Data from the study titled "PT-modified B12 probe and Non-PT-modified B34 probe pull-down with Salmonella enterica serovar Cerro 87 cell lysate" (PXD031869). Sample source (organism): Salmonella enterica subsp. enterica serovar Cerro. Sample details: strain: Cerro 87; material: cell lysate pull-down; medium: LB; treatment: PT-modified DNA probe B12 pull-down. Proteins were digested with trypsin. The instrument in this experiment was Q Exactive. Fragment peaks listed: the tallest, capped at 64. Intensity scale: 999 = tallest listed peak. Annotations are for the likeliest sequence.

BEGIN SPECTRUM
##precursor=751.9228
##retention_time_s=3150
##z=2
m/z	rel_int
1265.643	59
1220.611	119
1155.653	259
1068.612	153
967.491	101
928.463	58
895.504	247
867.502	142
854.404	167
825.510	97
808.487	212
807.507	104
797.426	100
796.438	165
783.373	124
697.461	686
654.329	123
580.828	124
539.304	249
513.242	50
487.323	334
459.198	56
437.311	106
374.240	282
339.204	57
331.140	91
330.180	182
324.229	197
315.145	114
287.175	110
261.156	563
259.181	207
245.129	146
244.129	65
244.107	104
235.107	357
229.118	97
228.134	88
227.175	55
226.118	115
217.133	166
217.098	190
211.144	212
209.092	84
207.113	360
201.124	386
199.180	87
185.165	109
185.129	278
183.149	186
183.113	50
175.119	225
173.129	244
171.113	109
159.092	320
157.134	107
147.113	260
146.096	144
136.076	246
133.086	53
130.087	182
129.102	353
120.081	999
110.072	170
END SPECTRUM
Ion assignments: F immonium (120.081), y(1)-H2O (129.102), y(1)-NH3 (130.087), y(1) (147.113), W immonium (159.092), internal SL-CO (173.129), internal SL-H2O (183.113), internal PI-CO (183.149), internal IL-CO (199.180), internal SL (201.124), a(2) (207.113), internal PI (211.144), b(2)-H2O (217.098), internal QP (226.118), internal IL (227.175), internal LN (228.134), b(2) (235.107), internal GW (244.107), y(2)-NH3 (244.129), y(2) (261.156), internal WQ (315.145), internal PIL (324.229), b(3)-H2O (330.180), internal SGW (331.140), internal QPI (339.204), y(3) (374.240), internal PILL (437.311), internal SGWQ (459.198), y(4) (487.323), y(6) (697.461), y(7)-NH3 (808.487), y(7) (825.510), y(9) (1068.612), y(10) (1155.653)
Peptide matches: {"FSLSGWQPILLNK": "high, 99%"}
Modified residues: none | Molecular formula: C72H111N17O18 | Calculated mass: 1501.8293 Da | Error: +1.2 ppm | Bond coverage: 9 of 12 | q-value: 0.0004 | Measured neutral mass: 1501.831 Da | Stretches of unproven order: F1-S2, G5-W6, P8-I9